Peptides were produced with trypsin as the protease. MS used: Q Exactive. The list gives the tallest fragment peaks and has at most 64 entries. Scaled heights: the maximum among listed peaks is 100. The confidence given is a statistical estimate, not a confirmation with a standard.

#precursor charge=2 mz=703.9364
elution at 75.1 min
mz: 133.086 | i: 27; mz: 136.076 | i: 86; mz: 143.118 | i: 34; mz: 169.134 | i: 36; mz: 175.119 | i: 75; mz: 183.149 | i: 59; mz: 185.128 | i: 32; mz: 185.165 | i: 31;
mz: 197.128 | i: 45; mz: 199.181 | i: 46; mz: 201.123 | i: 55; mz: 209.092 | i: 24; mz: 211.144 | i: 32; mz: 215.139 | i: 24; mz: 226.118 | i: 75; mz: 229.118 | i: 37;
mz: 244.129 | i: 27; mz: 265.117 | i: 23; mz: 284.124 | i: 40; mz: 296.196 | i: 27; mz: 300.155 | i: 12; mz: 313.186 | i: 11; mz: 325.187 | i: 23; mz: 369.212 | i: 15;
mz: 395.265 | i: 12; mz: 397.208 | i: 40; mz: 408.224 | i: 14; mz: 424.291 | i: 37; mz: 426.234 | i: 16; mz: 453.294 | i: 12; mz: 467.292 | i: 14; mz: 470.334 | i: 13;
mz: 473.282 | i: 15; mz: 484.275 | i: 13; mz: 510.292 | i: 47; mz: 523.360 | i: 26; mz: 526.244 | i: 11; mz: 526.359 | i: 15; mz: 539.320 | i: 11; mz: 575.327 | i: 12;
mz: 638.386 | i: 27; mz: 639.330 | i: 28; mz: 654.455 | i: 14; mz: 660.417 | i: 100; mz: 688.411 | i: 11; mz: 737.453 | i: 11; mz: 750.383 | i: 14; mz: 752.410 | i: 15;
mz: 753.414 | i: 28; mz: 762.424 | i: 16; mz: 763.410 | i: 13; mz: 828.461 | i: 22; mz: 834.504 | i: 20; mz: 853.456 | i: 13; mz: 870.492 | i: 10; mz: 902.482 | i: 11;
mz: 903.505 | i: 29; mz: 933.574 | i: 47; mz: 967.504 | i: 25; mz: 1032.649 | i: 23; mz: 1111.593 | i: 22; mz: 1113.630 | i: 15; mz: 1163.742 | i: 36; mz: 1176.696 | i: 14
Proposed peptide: DKPADLIKPVVVL
Chance of being right: 90%
Alternative assignments: none close
Precursor mass error: +2.7 ppm; Matched intensity: 15%; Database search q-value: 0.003; Precursor neutral mass: 1405.858 Da; Order not fixed by the main ion series: D1-K2, P3-I7, P9-V10
Matched peaks:
mz: 133.086 | i: 27 | ion: ?; mz: 136.076 | i: 86 | ion: ?; mz: 143.118 | i: 34 | ion: ?; mz: 169.134 | i: 36 | ion: ?; mz: 175.119 | i: 75 | ion: ?; mz: 183.149 | i: 59 | ion: ?; mz: 185.128 | i: 32 | ion: ?; mz: 185.165 | i: 31 | ion: ?;
mz: 197.128 | i: 45 | ion: ?; mz: 199.181 | i: 46 | ion: ?; mz: 201.123 | i: 55 | ion: ?; mz: 209.092 | i: 24 | ion: ?; mz: 211.144 | i: 32 | ion: ?; mz: 215.139 | i: 24 | ion: ?; mz: 226.118 | i: 75 | ion: b2-18; mz: 229.118 | i: 37 | ion: ?;
mz: 244.129 | i: 27 | ion: b2; mz: 265.117 | i: 23 | ion: ?; mz: 284.124 | i: 40 | ion: ?; mz: 296.196 | i: 27 | ion: ?; mz: 300.155 | i: 12 | ion: ?; mz: 313.186 | i: 11 | ion: a3; mz: 325.187 | i: 23 | ion: ?; mz: 369.212 | i: 15 | ion: ?;
mz: 395.265 | i: 12 | ion: ?; mz: 397.208 | i: 40 | ion: ?; mz: 408.224 | i: 14 | ion: ?; mz: 424.291 | i: 37 | ion: ?; mz: 426.234 | i: 16 | ion: ?; mz: 453.294 | i: 12 | ion: ?; mz: 467.292 | i: 14 | ion: ?; mz: 470.334 | i: 13 | ion: ?;
mz: 473.282 | i: 15 | ion: ?; mz: 484.275 | i: 13 | ion: ?; mz: 510.292 | i: 47 | ion: ?; mz: 523.360 | i: 26 | ion: ?; mz: 526.244 | i: 11 | ion: ?; mz: 526.359 | i: 15 | ion: y5; mz: 539.320 | i: 11 | ion: b10^2; mz: 575.327 | i: 12 | ion: ?;
mz: 638.386 | i: 27 | ion: b12^2; mz: 639.330 | i: 28 | ion: ?; mz: 654.455 | i: 14 | ion: y6; mz: 660.417 | i: 100 | ion: ?; mz: 688.411 | i: 11 | ion: ?; mz: 737.453 | i: 11 | ion: ?; mz: 750.383 | i: 14 | ion: ?; mz: 752.410 | i: 15 | ion: ?;
mz: 753.414 | i: 28 | ion: b7; mz: 762.424 | i: 16 | ion: ?; mz: 763.410 | i: 13 | ion: ?; mz: 828.461 | i: 22 | ion: ?; mz: 834.504 | i: 20 | ion: ?; mz: 853.456 | i: 13 | ion: ?; mz: 870.492 | i: 10 | ion: ?; mz: 902.482 | i: 11 | ion: ?;
mz: 903.505 | i: 29 | ion: ?; mz: 933.574 | i: 47 | ion: ?; mz: 967.504 | i: 25 | ion: ?; mz: 1032.649 | i: 23 | ion: ?; mz: 1111.593 | i: 22 | ion: ?; mz: 1113.630 | i: 15 | ion: ?; mz: 1163.742 | i: 36 | ion: y11; mz: 1176.696 | i: 14 | ion: b11